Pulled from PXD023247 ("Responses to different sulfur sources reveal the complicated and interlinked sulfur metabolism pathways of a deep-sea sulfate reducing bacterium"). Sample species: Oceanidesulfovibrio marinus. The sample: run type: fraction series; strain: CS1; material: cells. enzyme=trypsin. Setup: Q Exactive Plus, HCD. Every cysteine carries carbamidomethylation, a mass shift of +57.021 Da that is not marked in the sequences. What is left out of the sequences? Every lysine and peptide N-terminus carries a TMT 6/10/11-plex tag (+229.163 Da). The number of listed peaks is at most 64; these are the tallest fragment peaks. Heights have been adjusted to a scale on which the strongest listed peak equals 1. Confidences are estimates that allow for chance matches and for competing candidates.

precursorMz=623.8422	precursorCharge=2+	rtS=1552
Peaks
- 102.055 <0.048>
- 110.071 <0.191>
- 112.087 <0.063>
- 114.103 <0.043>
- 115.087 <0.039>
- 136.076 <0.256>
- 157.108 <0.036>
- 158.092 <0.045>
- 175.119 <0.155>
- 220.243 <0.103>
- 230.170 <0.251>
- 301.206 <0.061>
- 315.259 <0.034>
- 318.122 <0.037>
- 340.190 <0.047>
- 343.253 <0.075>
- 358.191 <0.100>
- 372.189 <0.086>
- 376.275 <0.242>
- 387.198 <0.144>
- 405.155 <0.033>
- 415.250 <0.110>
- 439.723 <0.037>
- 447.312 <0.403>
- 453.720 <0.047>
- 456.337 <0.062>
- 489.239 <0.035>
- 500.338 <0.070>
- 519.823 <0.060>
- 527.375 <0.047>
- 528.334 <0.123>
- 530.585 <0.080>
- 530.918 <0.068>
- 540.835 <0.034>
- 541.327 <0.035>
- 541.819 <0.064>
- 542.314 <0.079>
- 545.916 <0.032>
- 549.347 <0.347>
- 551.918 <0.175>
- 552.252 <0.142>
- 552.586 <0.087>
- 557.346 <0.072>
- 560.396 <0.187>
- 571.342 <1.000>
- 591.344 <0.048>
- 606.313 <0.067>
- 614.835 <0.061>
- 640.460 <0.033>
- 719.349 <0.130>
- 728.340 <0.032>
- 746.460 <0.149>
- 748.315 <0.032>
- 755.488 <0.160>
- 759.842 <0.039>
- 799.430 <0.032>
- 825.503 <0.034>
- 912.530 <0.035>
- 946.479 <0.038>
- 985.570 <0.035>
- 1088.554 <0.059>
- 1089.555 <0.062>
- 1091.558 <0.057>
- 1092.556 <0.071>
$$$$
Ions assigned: 175.119 = y1 +R, 719.349 = y6, 946.479 = y8 +NI, 301.206 = b1 +A, 415.250 = b2 +N, 528.334 = b3 +I, 825.503 = b6 +PSL, 912.530 = b7 +S, 157.108 = y1-H2O, 158.092 = y1-NH3, 318.122 = y2-NH3, 405.155 = y3-NH3, 500.338 = a3, 614.835 = p-H2O++, 112.087 = immonium R-NH3, 230.170 = whole tag
Assignment: ANIPSLSCR (confidence 80%); alternatively none of these (confidence 20%)
Neutral mass: 1245.670 Da